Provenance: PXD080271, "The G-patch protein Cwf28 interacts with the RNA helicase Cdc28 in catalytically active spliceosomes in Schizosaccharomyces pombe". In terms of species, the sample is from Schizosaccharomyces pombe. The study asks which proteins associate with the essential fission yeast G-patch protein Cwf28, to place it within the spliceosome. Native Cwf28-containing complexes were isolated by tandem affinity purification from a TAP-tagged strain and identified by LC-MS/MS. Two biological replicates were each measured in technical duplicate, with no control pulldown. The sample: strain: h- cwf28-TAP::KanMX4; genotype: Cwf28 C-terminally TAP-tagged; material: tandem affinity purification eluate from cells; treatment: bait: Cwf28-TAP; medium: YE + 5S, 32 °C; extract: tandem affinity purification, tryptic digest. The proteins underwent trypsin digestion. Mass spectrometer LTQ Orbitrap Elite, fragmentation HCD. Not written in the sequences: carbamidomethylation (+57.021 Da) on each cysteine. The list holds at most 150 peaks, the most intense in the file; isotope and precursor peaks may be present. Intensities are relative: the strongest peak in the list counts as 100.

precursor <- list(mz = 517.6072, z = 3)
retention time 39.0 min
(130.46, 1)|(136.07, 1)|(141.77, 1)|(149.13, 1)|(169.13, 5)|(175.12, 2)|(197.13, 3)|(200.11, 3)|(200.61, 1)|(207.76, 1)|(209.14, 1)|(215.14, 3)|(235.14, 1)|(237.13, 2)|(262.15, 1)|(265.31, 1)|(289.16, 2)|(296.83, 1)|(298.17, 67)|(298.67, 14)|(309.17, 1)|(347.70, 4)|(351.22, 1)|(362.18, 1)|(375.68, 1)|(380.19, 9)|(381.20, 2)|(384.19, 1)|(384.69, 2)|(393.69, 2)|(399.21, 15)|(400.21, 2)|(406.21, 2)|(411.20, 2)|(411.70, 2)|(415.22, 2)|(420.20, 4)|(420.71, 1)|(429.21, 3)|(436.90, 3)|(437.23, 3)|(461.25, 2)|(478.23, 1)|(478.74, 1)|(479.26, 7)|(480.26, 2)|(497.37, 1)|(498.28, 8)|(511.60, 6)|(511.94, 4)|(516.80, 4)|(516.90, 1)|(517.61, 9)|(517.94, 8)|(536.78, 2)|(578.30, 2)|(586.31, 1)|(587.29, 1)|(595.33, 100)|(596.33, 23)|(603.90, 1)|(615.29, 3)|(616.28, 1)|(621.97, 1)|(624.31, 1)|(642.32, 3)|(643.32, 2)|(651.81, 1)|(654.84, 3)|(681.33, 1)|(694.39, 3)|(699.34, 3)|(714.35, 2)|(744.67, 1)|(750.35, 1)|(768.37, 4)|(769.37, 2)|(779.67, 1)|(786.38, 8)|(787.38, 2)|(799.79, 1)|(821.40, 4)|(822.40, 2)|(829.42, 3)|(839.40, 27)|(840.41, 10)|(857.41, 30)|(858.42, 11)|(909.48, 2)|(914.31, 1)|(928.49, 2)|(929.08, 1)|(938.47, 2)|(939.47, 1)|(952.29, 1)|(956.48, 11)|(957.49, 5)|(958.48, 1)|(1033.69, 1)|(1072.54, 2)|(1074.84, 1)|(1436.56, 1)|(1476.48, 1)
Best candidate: ELHVYGSAVPVHSR (99%)
Modified residues: none | Chemical formula: C69H107N21O20 | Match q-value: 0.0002 | Observed mass: 1549.800 Da | Order not fixed by the main ion series: E1-L2
Peak identities: 136.07 imm. Y; 169.13 internal VP-CO; 175.12 y1; 197.13 internal VP; 200.11 y3++; 200.61 y3++ isotope; 209.14 internal HV-CO; 215.14 a2; 237.13 internal HV; 262.15 y2; 289.16 y5-H2O++; 298.17 y5++; 298.67 y5++ isotope; 347.70 y6++; 362.18 b3-H2O; 380.19 b3; 381.20 y3-H2O; 384.69 b7-H2O++; 393.69 b7++; 399.21 y3; 420.20 b8-H2O++; 429.21 b8++; 436.90 y12+++; 437.23 y12+++ isotope; 461.25 b4-H2O; 478.74 b9++; 479.26 b4; 480.26 b4 isotope; 498.28 y4; 511.60 precursor-H2O+++; 511.94 precursor-H2O+++ isotope; 517.61 precursor+++; 517.94 precursor+++ isotope; 536.78 y10++; 578.30 y5-NH3; 586.31 y11++; 595.33 y5; 596.33 y5 isotope; 624.31 b5-H2O; 642.32 b5; 643.32 b5 isotope; 654.84 y12++; 681.33 b6-H2O; 694.39 y6; 699.34 b6; 768.37 b7-H2O; 769.37 b7-H2O isotope; 786.38 b7; 787.38 b7 isotope; 829.42 a8; 839.40 b8-H2O; 840.41 b8-H2O isotope; 857.41 b8; 858.42 b8 isotope; 909.48 y9; 928.49 a9; 938.47 b9-H2O; 956.48 b9; 957.49 b9 isotope; 1072.54 y10